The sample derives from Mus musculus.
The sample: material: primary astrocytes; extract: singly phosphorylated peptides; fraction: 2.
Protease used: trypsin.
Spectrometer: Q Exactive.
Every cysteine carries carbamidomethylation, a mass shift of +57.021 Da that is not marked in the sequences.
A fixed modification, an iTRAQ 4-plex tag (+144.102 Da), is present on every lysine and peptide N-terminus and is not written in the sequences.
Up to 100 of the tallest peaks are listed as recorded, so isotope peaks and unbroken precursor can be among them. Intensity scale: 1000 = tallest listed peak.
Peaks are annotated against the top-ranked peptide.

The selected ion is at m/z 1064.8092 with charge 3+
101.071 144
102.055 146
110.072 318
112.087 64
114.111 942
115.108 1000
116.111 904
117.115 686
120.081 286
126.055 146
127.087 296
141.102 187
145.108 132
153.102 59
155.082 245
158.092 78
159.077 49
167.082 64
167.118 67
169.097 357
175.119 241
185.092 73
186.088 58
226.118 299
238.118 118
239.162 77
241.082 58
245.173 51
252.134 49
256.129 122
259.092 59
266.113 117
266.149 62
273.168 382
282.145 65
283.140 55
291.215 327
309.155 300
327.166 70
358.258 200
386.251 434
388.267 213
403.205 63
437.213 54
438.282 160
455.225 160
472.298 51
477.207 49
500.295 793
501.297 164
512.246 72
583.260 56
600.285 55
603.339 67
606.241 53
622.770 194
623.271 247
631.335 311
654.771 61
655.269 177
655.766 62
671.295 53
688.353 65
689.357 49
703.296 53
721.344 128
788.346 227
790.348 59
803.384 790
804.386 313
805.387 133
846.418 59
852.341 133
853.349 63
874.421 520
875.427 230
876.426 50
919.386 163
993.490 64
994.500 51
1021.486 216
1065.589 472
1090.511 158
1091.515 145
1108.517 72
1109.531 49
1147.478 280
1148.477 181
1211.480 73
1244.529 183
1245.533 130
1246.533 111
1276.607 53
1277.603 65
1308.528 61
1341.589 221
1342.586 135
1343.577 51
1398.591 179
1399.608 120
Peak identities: Q immonium 101.071, R-NH3 immonium 112.087, reporter ion 114.111, reporter ion 115.108, reporter ion 116.111, reporter ion 117.115, F immonium 120.081, GP-CO internal 127.087, PA-CO internal 141.102, whole tag 145.108, GP internal 155.082, y1-NH3+ 158.092, GT internal 159.077, SP-H2O internal 167.082, PA internal 169.097, y1+ 175.119, SP internal 185.092, QG internal 186.088, PAG internal 226.118, SPA-H2O internal 238.118, a2+ 245.173, GPP internal 252.134, SPA internal 256.129, PAP internal 266.149, b2+ 273.168, QGP internal 283.140, PAGT internal 327.166, a3+ 358.258, b3+ 386.251, y3+ 403.205, PAGTQ internal 455.225, a4+ 472.298, b4+ 500.295, b4+ 13C 501.297, PAGTQG internal 512.246, y5-CH4SO+ 600.285, a5+ 603.339, y10++ 606.241, y11-CH4SO++ 622.770, y11-CH4SO++ 13C 623.271, b5+ 631.335, y11++ 654.771, y12-CH4SO++ 671.295, b6+ 688.353, b6+ 13C 689.357, y12++ 703.296, y7-CH4SO+ 788.346, b7+ 803.384, b7+ 13C 804.386, b7+ 13C2 805.387, y7+ 852.341, y7+ 13C 853.349, b8+ 874.421, b8+ 13C 875.427, b8+ 13C2 876.426, y8-CH4SO+ 919.386, a9+ 993.490, a9+ 13C 994.500, b9+ 1021.486, b10-H2O+ 1090.511, b10-H2O+ 13C 1091.515, b10+ 1108.517, y10-CH4SO+ 1147.478, y10-CH4SO+ 13C 1148.477, y10+ 1211.480, y24-NH3++ 1244.529, b12+ 1276.607, b12+ 13C 1277.603, y11+ 1308.528, y12-CH4SO+ 1341.589, y12-CH4SO+ 13C 1342.586
Match: GAINMGDAFSPAPAGTQGPPPMMGMNM[+15.9949]NNR - 75% / GAINMGDAFSPAPAGTQGPPPMMGM[+15.9949]NMNNR - 25%
The doubt is over which residue is modified.
Protein's organism: Mus musculus; Measured neutral mass: 3191.406 Da